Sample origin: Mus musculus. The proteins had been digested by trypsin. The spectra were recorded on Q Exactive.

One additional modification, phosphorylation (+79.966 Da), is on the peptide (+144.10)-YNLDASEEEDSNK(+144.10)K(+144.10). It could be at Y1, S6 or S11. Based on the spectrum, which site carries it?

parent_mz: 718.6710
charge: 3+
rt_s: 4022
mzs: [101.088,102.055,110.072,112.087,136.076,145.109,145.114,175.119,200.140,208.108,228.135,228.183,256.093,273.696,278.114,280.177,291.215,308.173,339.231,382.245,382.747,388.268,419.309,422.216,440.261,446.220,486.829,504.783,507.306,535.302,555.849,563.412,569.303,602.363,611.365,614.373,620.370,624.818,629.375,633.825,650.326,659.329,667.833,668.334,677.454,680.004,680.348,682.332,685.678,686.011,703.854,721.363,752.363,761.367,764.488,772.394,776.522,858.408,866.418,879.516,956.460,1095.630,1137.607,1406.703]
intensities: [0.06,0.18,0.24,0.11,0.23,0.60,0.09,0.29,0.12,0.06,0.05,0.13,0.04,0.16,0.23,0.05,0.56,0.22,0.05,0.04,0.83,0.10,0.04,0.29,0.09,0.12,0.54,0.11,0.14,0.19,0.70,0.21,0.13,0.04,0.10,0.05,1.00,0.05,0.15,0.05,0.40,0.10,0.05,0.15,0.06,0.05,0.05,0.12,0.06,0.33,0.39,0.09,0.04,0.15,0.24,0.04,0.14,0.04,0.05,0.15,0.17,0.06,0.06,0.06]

The modified site is S6, giving (+144.10)-YNLDAS(+79.97)EEEDSNK(+144.10)K(+144.10). Compatible with b1 at 308.173, b2 at 422.216 and b4 at 650.326: S6. Not compatible: Y1. There is a fit between y4^2 at 382.747, y4 at 764.488 and y5 at 879.516 and S6, and none between y4^2 at 382.747, y4 at 764.488 and y5 at 879.516 and S11.

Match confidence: confident
Peak labels: E immonium = 102.055; Y immonium = 136.076; intact tag = 145.109; NL-CO internal = 200.140; NL internal = 228.135; y2-NH3^2 = 273.696; a1 = 280.177; y1 = 291.215; b1 = 308.173; y3^2 = 339.231; y4^2 = 382.747; b2 = 422.216; y5^2 = 440.261; y6^2 = 504.783; a3 = 507.306; b3 = 535.302; y2 = 563.412; y7^2 = 569.303; y8-H2O^2 = 624.818; y8^2 = 633.825; b4 = 650.326; y9-H3PO4^2 = 668.334; y3 = 677.454; precursor-H3PO4^3 = 686.011; y10-H3PO4^2 = 703.854; b5 = 721.363; y11-H3PO4^2 = 761.367; y4 = 764.488; y5 = 879.516; y7 = 1137.607; y10-H3PO4 = 1406.703